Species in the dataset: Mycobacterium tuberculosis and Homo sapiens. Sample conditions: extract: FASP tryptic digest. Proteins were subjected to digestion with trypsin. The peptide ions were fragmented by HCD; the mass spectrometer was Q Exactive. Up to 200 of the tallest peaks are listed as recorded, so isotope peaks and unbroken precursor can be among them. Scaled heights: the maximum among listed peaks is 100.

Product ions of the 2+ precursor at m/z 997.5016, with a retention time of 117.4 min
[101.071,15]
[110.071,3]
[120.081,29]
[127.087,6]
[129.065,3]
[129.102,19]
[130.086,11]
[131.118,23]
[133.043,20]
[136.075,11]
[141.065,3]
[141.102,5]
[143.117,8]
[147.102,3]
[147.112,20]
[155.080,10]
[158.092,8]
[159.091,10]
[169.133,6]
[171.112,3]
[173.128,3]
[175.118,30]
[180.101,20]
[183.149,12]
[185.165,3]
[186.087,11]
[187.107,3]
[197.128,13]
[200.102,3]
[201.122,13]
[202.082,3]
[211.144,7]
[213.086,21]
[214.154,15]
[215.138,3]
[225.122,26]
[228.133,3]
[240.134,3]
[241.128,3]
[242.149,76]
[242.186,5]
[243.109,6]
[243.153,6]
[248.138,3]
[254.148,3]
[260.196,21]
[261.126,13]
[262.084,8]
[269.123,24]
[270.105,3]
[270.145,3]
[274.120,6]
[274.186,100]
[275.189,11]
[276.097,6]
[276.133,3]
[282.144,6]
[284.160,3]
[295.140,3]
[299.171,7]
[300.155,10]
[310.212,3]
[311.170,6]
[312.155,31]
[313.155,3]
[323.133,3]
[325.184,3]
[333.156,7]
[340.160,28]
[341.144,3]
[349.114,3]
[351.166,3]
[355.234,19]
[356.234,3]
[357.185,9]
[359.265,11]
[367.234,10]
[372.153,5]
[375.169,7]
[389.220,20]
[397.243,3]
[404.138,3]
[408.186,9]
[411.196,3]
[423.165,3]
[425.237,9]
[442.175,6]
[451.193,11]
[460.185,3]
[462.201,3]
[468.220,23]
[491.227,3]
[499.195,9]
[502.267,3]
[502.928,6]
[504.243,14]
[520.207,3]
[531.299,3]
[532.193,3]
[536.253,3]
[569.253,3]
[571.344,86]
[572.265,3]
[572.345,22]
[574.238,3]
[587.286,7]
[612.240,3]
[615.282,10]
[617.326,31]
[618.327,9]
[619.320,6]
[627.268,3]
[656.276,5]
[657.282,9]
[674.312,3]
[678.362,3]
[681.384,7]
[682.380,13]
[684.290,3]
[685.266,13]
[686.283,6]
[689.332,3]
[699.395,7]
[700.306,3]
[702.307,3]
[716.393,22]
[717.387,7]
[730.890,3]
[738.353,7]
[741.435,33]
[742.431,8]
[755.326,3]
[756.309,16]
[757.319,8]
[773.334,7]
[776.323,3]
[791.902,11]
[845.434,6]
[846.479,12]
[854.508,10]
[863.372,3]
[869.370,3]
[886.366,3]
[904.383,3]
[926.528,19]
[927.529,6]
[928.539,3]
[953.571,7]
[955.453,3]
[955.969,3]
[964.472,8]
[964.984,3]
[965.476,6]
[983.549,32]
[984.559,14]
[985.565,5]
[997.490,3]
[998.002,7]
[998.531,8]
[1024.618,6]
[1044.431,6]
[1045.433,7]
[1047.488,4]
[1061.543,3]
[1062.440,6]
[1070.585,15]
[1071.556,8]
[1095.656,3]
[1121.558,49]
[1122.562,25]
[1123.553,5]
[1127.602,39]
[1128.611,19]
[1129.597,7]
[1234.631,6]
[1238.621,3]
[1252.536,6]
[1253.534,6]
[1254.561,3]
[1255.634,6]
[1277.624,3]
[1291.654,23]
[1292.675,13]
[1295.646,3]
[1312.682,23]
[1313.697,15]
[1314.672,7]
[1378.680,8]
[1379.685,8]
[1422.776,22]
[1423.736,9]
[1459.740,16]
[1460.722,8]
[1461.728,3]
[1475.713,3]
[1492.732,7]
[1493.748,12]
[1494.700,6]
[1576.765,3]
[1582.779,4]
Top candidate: IQLM[+15.9949]NSGIGW[+31.9898]FQPDVLK [0.90]
Mods: oxidation on M4 and dioxidation on W10; Elemental formula: C90H140N22O27S
Interpreted peaks: 571.344 -> y5; 242.149 -> b2; 1121.558 -> y9; 312.155 -> internal PDV; 120.081 -> immonium F; 225.122 -> b2-NH3; 1122.562 -> y9 iso1; 1291.654 -> y11; 572.345 -> y5 iso1; 260.196 -> y2; 147.112 -> y1; 129.102 -> y1-H2O; 355.234 -> b3; 101.071 -> immonium Q; 214.154 -> a2; 682.380 -> y6-NH3; 846.479 -> y7; 1493.748 -> y13 iso1; 359.265 -> y3; 130.086 -> y1-NH3; 159.091 -> immonium W; 425.237 -> internal PDVL; 1379.685 -> y12 iso1; 1378.680 -> y12; 375.169 -> internal LM[+15.9949]N; 738.353 -> y13-NH3++; 1492.732 -> y13; 681.384 -> y6-H2O; 699.395 -> y6; 1234.631 -> y10; 243.153 -> b2 iso1; 242.186 -> y2-H2O; 313.155 -> internal PDV iso1; 502.267 -> b4; 1475.713 -> y13-NH3; 462.201 -> internal LM[+15.9949]NS; 356.234 -> b3 iso1; 349.114 -> internal M[+15.9949]NS; 341.144 -> internal QPD; 423.165 -> internal GW[+31.9898]F; 228.133 -> internal GIG